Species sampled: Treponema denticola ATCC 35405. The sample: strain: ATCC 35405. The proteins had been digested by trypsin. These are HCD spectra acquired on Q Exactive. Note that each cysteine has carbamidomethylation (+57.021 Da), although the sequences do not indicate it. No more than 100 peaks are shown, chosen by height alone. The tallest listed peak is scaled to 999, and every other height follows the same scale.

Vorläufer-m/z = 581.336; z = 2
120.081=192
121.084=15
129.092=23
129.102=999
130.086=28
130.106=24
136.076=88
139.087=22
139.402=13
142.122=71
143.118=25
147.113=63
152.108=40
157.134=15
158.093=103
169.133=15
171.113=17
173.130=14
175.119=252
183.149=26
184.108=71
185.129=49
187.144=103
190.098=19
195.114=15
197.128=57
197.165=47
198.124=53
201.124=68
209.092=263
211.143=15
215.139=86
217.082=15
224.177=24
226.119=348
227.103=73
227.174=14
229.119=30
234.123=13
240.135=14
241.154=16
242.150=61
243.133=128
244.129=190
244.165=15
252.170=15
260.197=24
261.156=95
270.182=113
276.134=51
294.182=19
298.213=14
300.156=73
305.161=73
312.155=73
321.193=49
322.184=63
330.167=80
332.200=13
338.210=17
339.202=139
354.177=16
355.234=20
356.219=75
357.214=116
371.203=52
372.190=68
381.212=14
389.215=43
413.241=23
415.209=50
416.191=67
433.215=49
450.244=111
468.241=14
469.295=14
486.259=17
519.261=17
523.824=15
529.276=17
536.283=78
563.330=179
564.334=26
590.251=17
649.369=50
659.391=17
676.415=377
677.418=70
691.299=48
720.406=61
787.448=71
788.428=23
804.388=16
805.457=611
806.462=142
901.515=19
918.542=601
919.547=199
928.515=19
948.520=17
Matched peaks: [(120.081, "Imm-F"), (121.084, "Imm-F 13C"), (158.093, "y1-NH3"), (175.119, "y1"), (215.139, "int LE-CO"), (226.119, "b2-H2O"), (227.103, "b2-NH3"), (227.174, "int LL"), (242.150, "int LQ"), (243.133, "int LE"), (244.129, "b2"), (276.134, "int QF"), (305.161, "y2-NH3"), (322.184, "y2"), (338.210, "int LEL-H2O"), (339.202, "b3-H2O"), (355.234, "int LLQ"), (356.219, "int LEL"), (357.214, "b3"), (450.244, "y3"), (468.241, "b4-H2O"), (486.259, "b4"), (523.824, "y8²⁺"), (563.330, "y4"), (564.334, "y4 13C"), (659.391, "y5-NH3"), (676.415, "y5"), (677.418, "y5 13C"), (787.448, "y6-H2O"), (788.428, "y6-NH3"), (805.457, "y6"), (806.462, "y6 13C"), (901.515, "y7-NH3"), (918.542, "y7"), (919.547, "y7 13C")]
Shortlist: {"DKLELLQFR": "99%"}
Mods: none
Molecular formula: C53H88N14O15
Cleavages seen: 8 of 8
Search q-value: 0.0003
Organism: Treponema denticola
Neutral mass: 1160.657 Da
Residues the ladder does not order: none